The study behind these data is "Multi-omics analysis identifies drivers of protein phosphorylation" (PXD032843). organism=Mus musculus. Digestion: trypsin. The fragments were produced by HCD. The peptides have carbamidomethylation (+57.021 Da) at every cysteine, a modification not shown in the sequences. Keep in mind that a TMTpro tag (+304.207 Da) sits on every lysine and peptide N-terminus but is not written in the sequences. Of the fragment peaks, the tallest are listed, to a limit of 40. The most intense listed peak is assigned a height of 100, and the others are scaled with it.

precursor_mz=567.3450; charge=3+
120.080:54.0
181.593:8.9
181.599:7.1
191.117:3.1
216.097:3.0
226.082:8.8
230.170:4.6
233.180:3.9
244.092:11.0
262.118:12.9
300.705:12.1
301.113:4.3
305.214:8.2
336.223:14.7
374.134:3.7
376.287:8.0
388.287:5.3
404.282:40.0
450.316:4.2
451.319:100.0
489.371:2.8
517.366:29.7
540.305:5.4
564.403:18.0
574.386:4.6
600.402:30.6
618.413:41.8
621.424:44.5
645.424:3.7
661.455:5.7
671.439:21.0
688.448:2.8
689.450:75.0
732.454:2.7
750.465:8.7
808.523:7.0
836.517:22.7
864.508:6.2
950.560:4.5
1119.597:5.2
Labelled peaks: 451.319: y1+ +K, 564.403: y2+ +L, 621.424: y3+ +G, 750.465: y4+ +E, 864.508: y5+ +N, 404.282: b1+ +V, 517.366: b2+ +I, 618.413: b3+ +T, 689.450: b4+ +A, 836.517: b5+ +F, 950.560: b6+ +N, 732.454: y4-H2O+, 600.402: b3-H2O+, 671.439: b4-H2O+, 1119.597: b8-NH3+, 376.287: a1+, 489.371: a2+, 661.455: a4+, 808.523: a5+, 216.097: internal NE-CO, 226.082: internal NE-H2O, 244.092: internal NE, 262.118: internal FN, 301.113: internal NEG, 120.080: imm(F), 305.214: tag ion
Shortlist:
* VITAFNEGLK	99%
Modifications: only the fixed ones
Formula: C66[13C]14H132N14[15N]4O21
Monoisotopic mass: 1699.0166 Da
Precursor mass error: -2.0 ppm
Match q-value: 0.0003
Order taken from the database: none